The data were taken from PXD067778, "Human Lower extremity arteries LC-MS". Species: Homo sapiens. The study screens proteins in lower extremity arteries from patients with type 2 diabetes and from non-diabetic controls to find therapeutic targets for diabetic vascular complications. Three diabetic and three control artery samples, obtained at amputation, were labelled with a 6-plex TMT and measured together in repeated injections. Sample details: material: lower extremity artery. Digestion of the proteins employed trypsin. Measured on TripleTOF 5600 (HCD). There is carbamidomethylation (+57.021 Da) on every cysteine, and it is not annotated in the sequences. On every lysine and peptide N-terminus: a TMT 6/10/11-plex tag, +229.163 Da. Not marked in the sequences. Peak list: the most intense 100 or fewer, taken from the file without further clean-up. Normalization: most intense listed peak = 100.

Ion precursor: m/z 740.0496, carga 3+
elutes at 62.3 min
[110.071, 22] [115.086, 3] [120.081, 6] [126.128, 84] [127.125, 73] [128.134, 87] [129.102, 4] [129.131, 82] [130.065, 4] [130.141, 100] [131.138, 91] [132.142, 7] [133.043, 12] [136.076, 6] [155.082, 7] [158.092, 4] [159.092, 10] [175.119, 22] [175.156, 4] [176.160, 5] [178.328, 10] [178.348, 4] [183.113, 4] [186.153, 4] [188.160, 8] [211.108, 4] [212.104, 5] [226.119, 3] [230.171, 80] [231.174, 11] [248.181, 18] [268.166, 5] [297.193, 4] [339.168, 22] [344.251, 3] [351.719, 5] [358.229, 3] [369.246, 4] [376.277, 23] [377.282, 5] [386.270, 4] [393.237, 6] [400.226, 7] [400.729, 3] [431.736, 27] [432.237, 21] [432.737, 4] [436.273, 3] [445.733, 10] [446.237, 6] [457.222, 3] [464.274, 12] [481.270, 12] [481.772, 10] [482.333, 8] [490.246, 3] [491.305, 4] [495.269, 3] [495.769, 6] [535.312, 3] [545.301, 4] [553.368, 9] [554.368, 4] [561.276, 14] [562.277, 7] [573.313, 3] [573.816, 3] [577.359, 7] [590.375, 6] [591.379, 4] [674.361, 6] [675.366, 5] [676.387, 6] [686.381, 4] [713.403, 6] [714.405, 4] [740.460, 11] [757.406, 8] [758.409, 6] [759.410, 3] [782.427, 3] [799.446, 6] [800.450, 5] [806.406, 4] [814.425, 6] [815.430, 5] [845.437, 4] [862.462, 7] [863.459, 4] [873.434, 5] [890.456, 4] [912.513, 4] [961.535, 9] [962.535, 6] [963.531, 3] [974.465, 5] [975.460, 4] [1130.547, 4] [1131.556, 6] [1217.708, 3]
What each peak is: 130.141 -> reporter, 131.138 -> reporter, 128.134 -> reporter, 126.128 -> reporter, 129.131 -> reporter, 230.171 -> tag ion, 127.125 -> reporter, 175.119 -> y1+, 133.043 -> C(cam) immonium, 231.174 -> tag ion iso1, 159.092 -> W immonium, 445.733 -> b5++, 553.368 -> b3-NH3+, 757.406 -> y6+, 482.333 -> b2-NH3+, 132.142 -> reporter iso1, 862.462 -> a5+, 446.237 -> b5++ iso1, 814.425 -> y7+, 758.409 -> y6+ iso1, 713.403 -> b4-NH3+, 974.465 -> y8+, 873.434 -> b5-NH3+, 815.430 -> y7+ iso1, 714.405 -> b4-NH3+ iso1, 863.459 -> a5+ iso1, 386.270 -> b1+, 158.092 -> y1-NH3+, 1130.547 -> y10+, 554.368 -> b3-NH3+ iso1, 890.456 -> b5+, 975.460 -> y8+ iso1, 759.410 -> y6+ iso2, 573.816 -> b8++ iso1, 490.246 -> y3+, 573.313 -> b8++, 495.269 -> b6++
Suggested sequence: RLACCVVGVCGPGLWER (99%)
PTMs: only the fixed ones | Chemical formula: C92[13C]4H157N28[15N]O25S3 | Precursor error: +4.4 ppm | Share of listed intensity explained: 64% | Bonds covered: 10 of 16 | Source protein: Extracellular superoxide dismutase [Cu-Zn] (SOD3, P08294) | Position in protein: 204-220 | Taxon: Homo sapiens | Measured neutral mass: 2217.127 Da | Order taken from the database: L2-C5, P12-L14, W15-E16